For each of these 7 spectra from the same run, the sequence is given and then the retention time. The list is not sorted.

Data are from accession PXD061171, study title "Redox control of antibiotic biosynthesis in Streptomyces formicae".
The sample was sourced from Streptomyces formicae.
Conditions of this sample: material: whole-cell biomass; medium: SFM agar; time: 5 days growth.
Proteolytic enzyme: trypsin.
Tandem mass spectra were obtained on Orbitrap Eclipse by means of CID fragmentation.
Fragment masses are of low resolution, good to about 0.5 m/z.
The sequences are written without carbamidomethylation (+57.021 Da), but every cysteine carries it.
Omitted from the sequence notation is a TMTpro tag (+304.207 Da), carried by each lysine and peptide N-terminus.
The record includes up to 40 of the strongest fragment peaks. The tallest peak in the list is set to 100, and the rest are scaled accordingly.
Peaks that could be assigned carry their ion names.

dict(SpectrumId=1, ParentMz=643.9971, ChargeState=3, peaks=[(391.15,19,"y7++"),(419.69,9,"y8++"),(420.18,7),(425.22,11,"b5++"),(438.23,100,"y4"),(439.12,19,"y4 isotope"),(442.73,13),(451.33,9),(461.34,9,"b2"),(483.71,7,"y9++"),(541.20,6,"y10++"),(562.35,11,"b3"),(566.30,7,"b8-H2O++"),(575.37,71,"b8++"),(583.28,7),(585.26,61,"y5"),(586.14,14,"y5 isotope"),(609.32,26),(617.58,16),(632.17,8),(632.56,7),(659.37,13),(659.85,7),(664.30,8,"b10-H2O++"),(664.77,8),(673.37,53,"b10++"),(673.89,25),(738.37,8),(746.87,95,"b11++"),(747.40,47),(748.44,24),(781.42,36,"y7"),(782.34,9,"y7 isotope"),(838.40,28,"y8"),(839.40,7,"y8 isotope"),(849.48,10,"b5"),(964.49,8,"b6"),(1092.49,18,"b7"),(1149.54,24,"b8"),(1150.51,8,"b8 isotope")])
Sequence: GVTWTDQGPVFPQHG
ID confidence: confident
Recorded at 73.3 min

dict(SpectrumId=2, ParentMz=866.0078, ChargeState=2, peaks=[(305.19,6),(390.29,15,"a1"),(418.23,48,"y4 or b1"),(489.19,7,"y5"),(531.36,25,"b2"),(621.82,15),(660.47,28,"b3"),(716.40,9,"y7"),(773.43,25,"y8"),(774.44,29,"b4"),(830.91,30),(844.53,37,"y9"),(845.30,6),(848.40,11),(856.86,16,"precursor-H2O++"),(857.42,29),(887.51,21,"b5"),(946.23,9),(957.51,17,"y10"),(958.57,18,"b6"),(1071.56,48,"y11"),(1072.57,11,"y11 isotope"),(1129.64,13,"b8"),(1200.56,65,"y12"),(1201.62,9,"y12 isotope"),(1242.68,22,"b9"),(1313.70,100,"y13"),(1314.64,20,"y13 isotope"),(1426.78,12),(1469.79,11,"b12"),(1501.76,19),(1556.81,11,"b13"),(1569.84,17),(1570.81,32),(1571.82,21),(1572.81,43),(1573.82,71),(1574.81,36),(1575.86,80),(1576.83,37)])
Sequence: LIENLAGNIAGVSR
ID confidence: confident
Recorded at 88.7 min

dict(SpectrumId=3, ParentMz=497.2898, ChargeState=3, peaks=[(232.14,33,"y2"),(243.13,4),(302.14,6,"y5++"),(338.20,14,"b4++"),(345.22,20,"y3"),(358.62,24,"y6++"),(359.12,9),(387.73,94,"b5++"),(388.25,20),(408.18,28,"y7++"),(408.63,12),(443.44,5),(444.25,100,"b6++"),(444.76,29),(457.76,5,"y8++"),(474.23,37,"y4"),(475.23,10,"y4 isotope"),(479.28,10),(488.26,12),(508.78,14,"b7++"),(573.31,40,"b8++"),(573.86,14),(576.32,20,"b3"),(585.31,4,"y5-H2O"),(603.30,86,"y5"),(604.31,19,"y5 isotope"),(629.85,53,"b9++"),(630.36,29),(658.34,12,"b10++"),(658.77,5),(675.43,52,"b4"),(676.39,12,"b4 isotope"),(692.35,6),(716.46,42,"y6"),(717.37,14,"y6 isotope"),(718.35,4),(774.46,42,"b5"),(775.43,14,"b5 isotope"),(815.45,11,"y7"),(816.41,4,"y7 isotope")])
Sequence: EAAVVLEELGR
ID confidence: confident
Recorded at 84.6 min

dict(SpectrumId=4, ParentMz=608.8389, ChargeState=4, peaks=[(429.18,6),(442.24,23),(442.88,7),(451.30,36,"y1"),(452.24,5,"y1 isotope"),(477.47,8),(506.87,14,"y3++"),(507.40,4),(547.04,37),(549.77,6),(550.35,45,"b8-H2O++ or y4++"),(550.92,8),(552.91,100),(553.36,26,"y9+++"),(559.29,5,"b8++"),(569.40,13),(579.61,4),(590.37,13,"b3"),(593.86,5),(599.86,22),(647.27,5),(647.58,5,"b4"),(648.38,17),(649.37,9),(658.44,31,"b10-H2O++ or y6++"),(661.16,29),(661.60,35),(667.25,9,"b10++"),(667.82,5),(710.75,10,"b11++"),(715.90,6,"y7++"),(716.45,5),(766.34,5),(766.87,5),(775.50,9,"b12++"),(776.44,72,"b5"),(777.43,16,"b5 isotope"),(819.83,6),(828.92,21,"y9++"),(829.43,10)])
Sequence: TALGEPEDSESEKK
ID confidence: confident
Recorded at 50.9 min

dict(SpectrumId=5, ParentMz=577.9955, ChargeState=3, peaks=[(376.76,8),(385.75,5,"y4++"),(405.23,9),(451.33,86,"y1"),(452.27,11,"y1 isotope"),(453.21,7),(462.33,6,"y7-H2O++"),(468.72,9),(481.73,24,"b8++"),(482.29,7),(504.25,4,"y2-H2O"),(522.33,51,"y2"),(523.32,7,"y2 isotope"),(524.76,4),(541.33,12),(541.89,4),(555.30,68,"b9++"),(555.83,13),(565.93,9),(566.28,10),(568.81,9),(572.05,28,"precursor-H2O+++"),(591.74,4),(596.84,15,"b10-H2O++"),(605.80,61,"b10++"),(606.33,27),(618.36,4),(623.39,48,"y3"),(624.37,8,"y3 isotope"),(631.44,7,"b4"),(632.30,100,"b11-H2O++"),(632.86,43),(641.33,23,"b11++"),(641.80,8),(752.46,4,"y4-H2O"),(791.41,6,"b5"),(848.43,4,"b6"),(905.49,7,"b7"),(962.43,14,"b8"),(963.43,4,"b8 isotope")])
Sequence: VVGACGGGFTAK
ID confidence: confident
Recorded at 62.9 min

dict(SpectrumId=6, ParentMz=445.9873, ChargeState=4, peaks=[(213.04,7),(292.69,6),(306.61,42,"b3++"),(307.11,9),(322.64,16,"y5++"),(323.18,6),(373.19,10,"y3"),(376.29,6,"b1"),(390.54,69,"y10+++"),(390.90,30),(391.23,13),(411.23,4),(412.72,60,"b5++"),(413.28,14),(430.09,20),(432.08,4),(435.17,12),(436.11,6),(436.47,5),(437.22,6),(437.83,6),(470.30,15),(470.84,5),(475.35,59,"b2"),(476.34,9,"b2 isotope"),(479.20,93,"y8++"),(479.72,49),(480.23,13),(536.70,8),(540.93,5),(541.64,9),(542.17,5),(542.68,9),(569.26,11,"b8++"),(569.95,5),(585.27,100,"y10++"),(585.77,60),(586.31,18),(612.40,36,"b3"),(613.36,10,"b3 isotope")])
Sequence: AVHPDPTDRDTPR
ID confidence: confident
Recorded at 33.6 min

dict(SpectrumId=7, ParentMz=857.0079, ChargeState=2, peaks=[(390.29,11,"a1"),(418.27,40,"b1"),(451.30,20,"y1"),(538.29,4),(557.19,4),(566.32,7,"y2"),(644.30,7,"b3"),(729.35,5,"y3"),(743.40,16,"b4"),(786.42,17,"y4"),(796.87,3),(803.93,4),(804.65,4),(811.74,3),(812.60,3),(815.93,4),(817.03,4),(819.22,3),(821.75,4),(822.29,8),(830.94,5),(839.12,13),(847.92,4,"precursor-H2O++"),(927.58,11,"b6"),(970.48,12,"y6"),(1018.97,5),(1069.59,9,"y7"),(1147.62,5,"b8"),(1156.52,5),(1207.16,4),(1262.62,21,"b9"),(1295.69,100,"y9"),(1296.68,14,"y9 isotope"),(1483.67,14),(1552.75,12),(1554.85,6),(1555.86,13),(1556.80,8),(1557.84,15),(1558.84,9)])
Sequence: LPEVLAGYDK
ID confidence: confident
Recorded at 84.8 min